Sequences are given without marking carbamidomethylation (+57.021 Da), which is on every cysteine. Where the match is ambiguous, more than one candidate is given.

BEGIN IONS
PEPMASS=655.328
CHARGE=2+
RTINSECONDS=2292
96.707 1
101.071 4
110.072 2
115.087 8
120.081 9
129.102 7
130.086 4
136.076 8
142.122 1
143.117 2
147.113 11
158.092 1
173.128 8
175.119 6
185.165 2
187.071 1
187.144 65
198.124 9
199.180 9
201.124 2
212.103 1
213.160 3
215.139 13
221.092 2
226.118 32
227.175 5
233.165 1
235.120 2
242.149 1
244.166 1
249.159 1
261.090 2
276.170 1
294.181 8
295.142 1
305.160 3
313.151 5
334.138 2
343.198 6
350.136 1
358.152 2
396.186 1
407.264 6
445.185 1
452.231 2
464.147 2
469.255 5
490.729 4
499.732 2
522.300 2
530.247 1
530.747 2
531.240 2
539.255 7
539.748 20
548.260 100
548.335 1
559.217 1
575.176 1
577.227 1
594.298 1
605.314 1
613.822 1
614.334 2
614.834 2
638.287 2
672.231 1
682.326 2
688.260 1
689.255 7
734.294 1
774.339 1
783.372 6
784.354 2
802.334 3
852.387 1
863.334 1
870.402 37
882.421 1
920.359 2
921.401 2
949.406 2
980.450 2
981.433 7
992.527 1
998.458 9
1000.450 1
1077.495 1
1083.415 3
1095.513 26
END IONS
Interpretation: TIPQSTCDLFK - 99%
PTMs: only the fixed ones
Elemental formula: C57H92N14O19S
Theoretical neutral mass: 1308.6384 Da
Intensity explained: 75%
Protein: Glycoside hydrolase family protein 48 (PSYICH_LOCUS4914, A0A9P0CRY6)
Position in protein: 210-220
Species: Psylliodes chrysocephalus
Stretches of unproven order: T1-I2, C7-D8
Peak assignments:
y9++: 548.260
a2: 187.144
y7: 870.402
PQ internal: 226.118
y9: 1095.513
y9-NH3++: 539.748
b2: 215.139
y1: 147.113
y8: 998.458
PQ-CO internal: 198.124
imm(F): 120.081
y2: 294.181
PQSTCD internal: 689.255
y1-H2O: 129.102
y9-H2O++: 539.255
y8-NH3: 981.433
y3: 407.264
y6: 783.372
PQS internal: 313.151
y1-NH3: 130.086
imm(Q): 101.071
y8-H2O++: 490.729
y5: 682.326
y8++: 499.732
STCD internal: 464.147
y8-H2O: 980.450
y9-H2O: 1077.495
PQS-H2O internal: 295.142
y7-H2O: 852.387
y2-H2O: 276.170

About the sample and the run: The sample derives from Psylliodes chrysocephalus. The sample: material: whole body, adult females (pool of 4). The digesting enzyme was trypsin. Instrument used: Q Exactive. Fragmentation used: HCD.